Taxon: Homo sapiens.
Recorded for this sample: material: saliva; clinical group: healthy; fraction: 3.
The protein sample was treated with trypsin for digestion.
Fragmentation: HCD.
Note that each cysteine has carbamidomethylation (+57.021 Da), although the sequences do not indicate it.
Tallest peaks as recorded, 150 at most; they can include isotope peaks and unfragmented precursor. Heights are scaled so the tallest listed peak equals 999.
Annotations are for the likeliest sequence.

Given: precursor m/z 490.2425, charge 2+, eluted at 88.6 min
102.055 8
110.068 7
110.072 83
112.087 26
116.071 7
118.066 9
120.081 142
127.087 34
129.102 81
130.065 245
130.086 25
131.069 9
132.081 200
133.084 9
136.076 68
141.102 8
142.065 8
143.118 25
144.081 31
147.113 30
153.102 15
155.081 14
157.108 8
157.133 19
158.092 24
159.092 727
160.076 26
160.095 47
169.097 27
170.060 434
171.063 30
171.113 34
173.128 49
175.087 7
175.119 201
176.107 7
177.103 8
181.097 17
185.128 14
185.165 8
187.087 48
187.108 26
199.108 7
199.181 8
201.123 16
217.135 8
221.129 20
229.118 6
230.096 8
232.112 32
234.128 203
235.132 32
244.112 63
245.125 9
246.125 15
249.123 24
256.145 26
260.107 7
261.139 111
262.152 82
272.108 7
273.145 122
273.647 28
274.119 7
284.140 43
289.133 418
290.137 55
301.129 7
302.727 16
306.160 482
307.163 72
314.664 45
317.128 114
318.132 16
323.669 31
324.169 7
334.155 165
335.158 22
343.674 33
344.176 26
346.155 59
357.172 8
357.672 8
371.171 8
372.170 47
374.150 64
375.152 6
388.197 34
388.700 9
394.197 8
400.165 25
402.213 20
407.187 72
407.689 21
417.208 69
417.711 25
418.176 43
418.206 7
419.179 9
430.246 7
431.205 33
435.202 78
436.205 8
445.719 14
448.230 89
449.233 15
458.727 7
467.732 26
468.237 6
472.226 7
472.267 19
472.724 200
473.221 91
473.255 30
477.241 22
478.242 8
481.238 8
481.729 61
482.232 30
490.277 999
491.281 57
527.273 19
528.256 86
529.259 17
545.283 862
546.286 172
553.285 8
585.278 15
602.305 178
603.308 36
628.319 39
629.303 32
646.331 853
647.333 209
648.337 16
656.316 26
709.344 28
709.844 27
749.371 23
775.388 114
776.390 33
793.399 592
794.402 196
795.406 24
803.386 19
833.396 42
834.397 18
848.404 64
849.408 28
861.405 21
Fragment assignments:
545.283: y4
646.331: y5
159.092: imm W
793.399: y6
306.160: a2
647.333: y5 isotope
175.119: y1
794.402: y6 isotope
546.286: y4 isotope
334.155: b2
120.081: imm F
273.145: y4++
775.388: y6-H2O
448.230: y3
528.256: y4-NH3
262.152: y2
435.202: b3
307.163: a2 isotope
481.729: p-NH3++
160.095: imm W isotope
314.664: y5-H2O++
284.140: PW internal
628.319: y5-H2O
388.197: y6-H2O++
171.113: TP-CO internal
431.205: y3-NH3
776.390: y6-H2O isotope
629.303: y5-NH3
323.669: y5++
482.232: p-NH3++ isotope
273.647: y4++ isotope
112.087: imm R-NH3
256.145: PW-CO internal
249.123: FT internal
158.092: y1-NH3
795.406: y6 2nd isotope
335.158: b2 isotope
221.129: FT-CO internal
527.273: y4-H2O
181.097: TP-H2O internal
529.259: y4-NH3 isotope
648.337: y5 2nd isotope
246.125: WS-CO internal
449.233: y3 isotope
245.125: y2-NH3
388.700: y6-H2O++ isotope
371.171: PWS internal
436.205: b3 isotope
157.108: y1-H2O
481.238: p-H2O++
199.108: TP internal
324.169: y5++ isotope
274.119: WS internal
Assignment: WFTPWSR
Posterior probability: 99%
PTMs: none
Calculated mass: 978.4712 Da
Mass error: -0.8 ppm
Explained intensity: 53%
Bond coverage: 6 of 6
From protein: Glutamine-dependent NAD(+) synthetase (NADSYN1, Q6IA69)
Taxon: Homo sapiens
Observed mass: 978.470 Da
Order not fixed by the main ion series: none